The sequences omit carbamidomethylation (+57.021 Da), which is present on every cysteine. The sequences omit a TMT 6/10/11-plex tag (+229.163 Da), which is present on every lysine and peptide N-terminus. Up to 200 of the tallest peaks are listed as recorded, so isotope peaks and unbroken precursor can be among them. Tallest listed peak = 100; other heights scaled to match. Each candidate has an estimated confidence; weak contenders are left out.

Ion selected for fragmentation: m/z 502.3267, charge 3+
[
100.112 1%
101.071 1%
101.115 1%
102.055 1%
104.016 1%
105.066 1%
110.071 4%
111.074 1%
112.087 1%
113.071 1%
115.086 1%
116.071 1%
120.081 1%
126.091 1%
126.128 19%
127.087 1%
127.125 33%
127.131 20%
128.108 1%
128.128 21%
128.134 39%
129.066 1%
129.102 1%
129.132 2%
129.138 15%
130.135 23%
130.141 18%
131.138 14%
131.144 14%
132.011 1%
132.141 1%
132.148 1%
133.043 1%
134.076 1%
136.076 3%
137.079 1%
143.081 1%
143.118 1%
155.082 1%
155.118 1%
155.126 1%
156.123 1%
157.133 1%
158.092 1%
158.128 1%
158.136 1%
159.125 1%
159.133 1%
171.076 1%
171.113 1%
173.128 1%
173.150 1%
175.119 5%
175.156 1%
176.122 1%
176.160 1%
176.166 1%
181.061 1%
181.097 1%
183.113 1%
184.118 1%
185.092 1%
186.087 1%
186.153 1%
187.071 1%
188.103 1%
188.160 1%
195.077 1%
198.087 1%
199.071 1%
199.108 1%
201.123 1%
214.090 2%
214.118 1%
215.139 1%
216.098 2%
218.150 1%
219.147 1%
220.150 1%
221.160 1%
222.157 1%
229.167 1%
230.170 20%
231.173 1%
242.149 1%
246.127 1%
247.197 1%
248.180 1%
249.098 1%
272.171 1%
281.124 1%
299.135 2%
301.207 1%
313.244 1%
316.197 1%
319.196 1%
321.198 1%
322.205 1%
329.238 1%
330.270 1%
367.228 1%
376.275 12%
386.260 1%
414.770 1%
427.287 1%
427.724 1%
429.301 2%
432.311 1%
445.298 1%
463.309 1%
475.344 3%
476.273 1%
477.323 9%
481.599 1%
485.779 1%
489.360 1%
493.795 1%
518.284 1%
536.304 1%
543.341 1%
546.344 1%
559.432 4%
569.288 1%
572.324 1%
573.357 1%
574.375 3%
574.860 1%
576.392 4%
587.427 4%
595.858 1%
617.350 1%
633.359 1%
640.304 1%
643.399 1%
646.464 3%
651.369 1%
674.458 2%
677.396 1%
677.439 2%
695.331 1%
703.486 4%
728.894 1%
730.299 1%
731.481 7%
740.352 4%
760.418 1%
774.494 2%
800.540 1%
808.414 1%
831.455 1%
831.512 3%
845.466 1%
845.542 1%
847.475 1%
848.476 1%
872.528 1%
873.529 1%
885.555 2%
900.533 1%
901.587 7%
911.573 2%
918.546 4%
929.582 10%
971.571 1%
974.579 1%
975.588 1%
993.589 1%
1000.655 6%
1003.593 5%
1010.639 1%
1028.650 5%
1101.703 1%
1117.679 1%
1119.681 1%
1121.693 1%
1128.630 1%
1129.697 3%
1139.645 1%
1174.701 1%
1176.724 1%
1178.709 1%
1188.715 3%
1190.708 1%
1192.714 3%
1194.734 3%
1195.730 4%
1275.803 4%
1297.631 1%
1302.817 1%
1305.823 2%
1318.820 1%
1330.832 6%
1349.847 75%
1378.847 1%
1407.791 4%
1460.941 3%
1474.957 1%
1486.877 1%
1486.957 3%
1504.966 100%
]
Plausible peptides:
1. KSGPTVTK, 99%
Molecular formula: C59[13C]12H124N13[15N]3O18 | Mass error: -0.7 ppm | Share of listed intensity explained: 66% | Protein match: Probable ATP-dependent RNA helicase DDX46 (DDX46, Q7L014) | Species: Homo sapiens
Matched peaks:
376.275	y_1
477.323	y_2
576.392	y_3
677.439	y_4
774.494	y_5
831.512	y_6
918.546	y_7
587.427	b_1
674.458	b_2
731.481	b_3
414.770	b_4 2+
929.582	b_5
1028.650	b_6
1129.697	b_7
900.533	y_7-H2O
911.573	b_5-H2O
1010.639	b_6-H2O
559.432	a_1
646.464	a_2
703.486	a_3
901.587	a_5
1000.655	a_6
1101.703	a_7
1504.966	precursor
230.170	intact tag
126.128	reporter ion
127.125	reporter ion
127.131	reporter ion
128.128	reporter ion
128.134	reporter ion
129.132	reporter ion
129.138	reporter ion
130.135	reporter ion
130.141	reporter ion
131.138	reporter ion
131.144	reporter ion
132.141	reporter ion 13C
132.148	reporter ion 13C
231.173	intact tag 13C

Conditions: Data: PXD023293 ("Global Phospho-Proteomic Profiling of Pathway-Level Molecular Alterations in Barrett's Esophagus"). Sampled organism(s): Homo sapiens. The sample: material: esophageal biopsy; multiplexed: Barrett's esophagus, paired adjacent normal and non-Barrett's control biopsies. enzyme=trypsin. Tandem mass spectra were obtained on Q Exactive HF-X. Note that fragments of known charge are reported as if singly charged.